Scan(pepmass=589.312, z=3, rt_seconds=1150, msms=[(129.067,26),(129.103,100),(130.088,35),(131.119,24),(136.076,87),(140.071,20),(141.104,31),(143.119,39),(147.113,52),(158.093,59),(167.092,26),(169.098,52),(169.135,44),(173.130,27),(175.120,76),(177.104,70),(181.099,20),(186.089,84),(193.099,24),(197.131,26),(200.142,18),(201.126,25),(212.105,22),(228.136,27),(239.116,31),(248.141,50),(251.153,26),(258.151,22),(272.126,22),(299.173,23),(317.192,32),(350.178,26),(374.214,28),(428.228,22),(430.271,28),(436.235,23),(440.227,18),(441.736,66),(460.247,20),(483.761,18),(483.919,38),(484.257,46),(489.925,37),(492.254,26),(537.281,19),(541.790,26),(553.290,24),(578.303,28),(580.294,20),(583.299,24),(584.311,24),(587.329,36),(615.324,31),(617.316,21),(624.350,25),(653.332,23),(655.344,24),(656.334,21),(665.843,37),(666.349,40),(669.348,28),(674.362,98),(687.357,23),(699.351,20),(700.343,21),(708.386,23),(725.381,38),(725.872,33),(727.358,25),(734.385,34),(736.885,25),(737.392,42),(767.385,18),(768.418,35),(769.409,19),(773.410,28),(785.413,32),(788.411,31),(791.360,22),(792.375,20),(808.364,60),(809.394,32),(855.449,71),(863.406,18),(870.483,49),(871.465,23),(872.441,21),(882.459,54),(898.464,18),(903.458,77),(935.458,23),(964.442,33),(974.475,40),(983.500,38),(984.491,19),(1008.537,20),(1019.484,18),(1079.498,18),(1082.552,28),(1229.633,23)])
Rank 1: NAIHTFVQSGSH[+57.0215]LAAR
Confidence: 0.90
Other contenders: none close
PTMs: carbamidomethylation on H12
Formula: C76H120N26O23
Monoisotopic mass: 1764.9020 Da
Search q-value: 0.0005
Source protein: Catalase (CAT, P04040)
Protein's organism: Homo sapiens
Residues the ladder does not order: N1-A2, G10-S11
Marked peaks: 186.089 = b2, 175.120 = y1, 855.449 = y8, 158.093 = a2, 666.349 = y12^2 M+1, 725.381 = y13-H2O^2, 983.500 = y9, 489.925 = y13^3, 665.843 = y12^2, 768.418 = y7, 734.385 = y13^2, 725.872 = y13-NH3^2, 317.192 = y3, 615.324 = y11^2, 1082.552 = y10, 430.271 = y4, 541.790 = y10^2, 492.254 = y9^2, 624.350 = y5, 583.299 = prec-H2O^3, 436.235 = b4, 299.173 = b3, 1229.633 = y11, 428.228 = y8^2, 537.281 = b5

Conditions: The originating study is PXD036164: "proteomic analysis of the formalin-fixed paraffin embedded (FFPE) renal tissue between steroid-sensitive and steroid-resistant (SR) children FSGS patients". The sample was prepared from Homo sapiens. For digestion, trypsin was used. Recorded with HCD fragmentation (instrument: Q Exactive HF).